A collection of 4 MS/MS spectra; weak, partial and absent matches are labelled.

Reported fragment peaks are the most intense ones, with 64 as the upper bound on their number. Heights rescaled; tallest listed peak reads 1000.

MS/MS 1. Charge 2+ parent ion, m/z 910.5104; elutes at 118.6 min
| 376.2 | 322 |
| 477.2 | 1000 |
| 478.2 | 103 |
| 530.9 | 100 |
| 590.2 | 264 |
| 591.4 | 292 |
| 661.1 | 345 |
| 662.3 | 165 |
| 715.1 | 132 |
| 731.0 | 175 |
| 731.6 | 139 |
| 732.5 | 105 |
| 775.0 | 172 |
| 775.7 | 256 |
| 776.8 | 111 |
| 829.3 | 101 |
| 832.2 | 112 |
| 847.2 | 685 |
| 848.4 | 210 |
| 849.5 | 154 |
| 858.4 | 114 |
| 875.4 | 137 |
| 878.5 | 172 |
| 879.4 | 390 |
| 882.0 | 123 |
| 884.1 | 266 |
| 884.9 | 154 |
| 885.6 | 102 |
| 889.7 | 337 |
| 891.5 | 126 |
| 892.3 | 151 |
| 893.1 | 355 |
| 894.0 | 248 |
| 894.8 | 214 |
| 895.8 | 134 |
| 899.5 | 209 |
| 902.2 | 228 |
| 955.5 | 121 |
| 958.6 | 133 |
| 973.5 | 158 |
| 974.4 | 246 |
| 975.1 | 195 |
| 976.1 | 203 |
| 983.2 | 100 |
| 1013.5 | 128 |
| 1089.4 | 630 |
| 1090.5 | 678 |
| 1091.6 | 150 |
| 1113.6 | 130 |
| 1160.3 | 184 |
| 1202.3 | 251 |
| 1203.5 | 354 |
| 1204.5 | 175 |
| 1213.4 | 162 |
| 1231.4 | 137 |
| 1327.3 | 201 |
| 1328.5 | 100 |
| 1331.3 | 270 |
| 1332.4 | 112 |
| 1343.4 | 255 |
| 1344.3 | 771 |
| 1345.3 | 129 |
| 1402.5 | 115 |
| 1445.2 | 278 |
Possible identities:
#1 SALFAQLNQGEAITK[+229.1629] (99%)
Elemental formula: C78[13C]4H135N20[15N]O25
Cleavages seen: 7 of 14
What each peak is: {"y1": 376.2, "y2": 477.2, "y3": 590.2, "y4": 661.1, "y6": 847.2, "y8": 1089.4, "y12^2": 775.0, "b9": 973.5, "b13": 1343.4, "y6-H2O": 829.3, "b9-H2O": 955.5, "b12-NH3": 1213.4, "y2 isotope": 478.2, "y6 isotope": 848.4}

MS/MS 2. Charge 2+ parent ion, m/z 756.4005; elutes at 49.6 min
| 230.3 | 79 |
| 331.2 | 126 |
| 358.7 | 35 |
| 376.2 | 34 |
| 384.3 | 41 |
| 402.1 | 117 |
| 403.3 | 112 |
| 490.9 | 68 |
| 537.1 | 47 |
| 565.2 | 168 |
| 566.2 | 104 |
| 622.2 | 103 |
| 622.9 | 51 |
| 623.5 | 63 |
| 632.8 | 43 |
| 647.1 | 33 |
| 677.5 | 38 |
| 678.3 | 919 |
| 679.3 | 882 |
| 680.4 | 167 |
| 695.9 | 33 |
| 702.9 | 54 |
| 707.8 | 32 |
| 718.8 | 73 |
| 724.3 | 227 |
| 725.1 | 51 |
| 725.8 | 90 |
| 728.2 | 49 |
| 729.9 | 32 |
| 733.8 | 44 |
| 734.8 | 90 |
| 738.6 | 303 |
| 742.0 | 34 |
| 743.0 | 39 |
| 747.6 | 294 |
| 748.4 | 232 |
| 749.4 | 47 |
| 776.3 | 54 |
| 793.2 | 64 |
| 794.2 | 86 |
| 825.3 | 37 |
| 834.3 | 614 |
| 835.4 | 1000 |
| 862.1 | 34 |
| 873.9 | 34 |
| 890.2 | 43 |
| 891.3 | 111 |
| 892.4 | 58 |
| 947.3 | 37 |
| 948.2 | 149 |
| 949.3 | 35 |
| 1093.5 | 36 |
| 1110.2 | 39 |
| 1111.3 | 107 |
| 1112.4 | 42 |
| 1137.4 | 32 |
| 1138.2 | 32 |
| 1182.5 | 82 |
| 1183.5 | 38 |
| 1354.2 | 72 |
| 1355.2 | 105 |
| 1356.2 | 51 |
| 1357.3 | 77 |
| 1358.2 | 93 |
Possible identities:
#1 [+229.1629]-TAYGPN[+0.9840]GMNK[+229.1629] (99%)
Elemental formula: C60[13C]8H108N14[15N]2O20S
Cleavages seen: 7 of 9
What each peak is: {"y1": 376.2, "y4": 678.3, "b1": 331.2, "b2": 402.1, "b3": 565.2, "b4": 622.2, "b6": 834.3, "b7": 891.3, "y5-NH3": 776.3, "prec-NH3^2": 748.4, "b7 isotope": 892.4}

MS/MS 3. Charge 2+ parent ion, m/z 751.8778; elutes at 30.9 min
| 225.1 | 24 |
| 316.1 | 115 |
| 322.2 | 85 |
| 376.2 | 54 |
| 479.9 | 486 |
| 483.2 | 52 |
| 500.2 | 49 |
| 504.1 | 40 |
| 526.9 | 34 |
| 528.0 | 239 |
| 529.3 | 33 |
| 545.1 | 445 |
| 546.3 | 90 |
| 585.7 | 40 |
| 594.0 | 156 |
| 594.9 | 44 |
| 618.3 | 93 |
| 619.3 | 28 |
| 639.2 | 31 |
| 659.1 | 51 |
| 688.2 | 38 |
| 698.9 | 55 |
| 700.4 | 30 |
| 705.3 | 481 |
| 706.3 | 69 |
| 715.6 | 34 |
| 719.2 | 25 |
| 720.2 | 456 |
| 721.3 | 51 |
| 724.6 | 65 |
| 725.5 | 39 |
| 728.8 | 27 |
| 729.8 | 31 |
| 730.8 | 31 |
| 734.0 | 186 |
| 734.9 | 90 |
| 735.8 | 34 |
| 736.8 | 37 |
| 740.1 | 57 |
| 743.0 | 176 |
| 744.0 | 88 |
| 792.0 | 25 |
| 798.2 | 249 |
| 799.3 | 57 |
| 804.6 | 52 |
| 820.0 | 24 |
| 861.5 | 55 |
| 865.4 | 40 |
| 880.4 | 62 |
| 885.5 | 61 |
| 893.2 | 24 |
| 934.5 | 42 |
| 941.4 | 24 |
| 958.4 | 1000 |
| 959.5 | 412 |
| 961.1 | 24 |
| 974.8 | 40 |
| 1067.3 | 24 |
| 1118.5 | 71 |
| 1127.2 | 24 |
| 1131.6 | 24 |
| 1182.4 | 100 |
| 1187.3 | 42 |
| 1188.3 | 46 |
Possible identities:
#1 WEGGDPGVSNQK[+229.1629] (99%)
Elemental formula: C62[13C]4H100N17[15N]O22
Cleavages seen: 7 of 11
What each peak is: {"y1": 376.2, "y2": 504.1, "y3": 618.3, "y4": 705.3, "y6": 861.5, "y7": 958.4, "y7^2": 479.9, "b2": 316.1, "b5": 545.1, "b8": 798.2, "b11": 1127.2, "y7-NH3": 941.4, "prec-H2O^2": 743.0, "y3 isotope": 619.3, "y4 isotope": 706.3, "b8 isotope": 799.3, "y7 isotope": 959.5}

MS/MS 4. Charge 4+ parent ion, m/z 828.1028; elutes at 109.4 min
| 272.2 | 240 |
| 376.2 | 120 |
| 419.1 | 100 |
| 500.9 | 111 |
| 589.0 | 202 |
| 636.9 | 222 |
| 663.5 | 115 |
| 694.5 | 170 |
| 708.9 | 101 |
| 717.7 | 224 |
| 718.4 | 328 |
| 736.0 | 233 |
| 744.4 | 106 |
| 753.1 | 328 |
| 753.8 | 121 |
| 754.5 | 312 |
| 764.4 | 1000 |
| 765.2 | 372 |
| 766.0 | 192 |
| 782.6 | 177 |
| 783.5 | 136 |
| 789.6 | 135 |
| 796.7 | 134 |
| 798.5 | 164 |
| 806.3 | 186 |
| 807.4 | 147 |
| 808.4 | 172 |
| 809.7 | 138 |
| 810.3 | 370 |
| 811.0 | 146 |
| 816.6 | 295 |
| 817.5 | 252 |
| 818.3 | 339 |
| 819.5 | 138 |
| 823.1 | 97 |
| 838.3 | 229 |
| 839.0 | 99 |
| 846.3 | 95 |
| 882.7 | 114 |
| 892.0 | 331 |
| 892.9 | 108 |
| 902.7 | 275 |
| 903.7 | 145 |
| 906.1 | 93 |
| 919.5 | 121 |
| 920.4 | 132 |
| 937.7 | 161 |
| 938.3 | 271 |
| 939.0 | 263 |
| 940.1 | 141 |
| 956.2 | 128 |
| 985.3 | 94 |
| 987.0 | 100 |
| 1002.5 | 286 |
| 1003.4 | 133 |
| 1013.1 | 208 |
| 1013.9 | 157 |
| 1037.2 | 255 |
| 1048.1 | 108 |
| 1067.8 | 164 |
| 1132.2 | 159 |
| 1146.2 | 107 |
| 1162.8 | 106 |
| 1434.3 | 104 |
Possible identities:
#1 [+229.1629]-EN[+0.9840]GEEEEEEEAEFGEEDLFHQQGDPR selected as M+1 (45%)
What each peak is: {"y2": 272.2, "y12^2": 736.0, "y13^2": 764.4, "y14^2": 838.3, "y15^2": 902.7, "y16^2": 938.3, "y17^2": 1002.5, "b18^2": 1162.8}

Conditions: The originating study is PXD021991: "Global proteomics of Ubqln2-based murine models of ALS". Organisms in this study: Homo sapiens and Mus musculus. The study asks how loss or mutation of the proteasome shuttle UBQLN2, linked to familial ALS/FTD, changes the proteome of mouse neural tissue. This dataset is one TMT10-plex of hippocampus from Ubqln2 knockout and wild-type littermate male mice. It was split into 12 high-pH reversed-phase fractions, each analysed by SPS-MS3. Urea lysis, reduction/alkylation, methanol-chloroform precipitation, LysC/trypsin digestion, TMT10-plex labelling, basic-pH reversed-phase fractionation (12 fractions), nanoLC C18 with SPS-MS3 on an Orbitrap Fusion. The enzyme used for digestion was trypsin. Note that fragmentation was by CID. The fragment scans are low resolution (about ±0.5 m/z).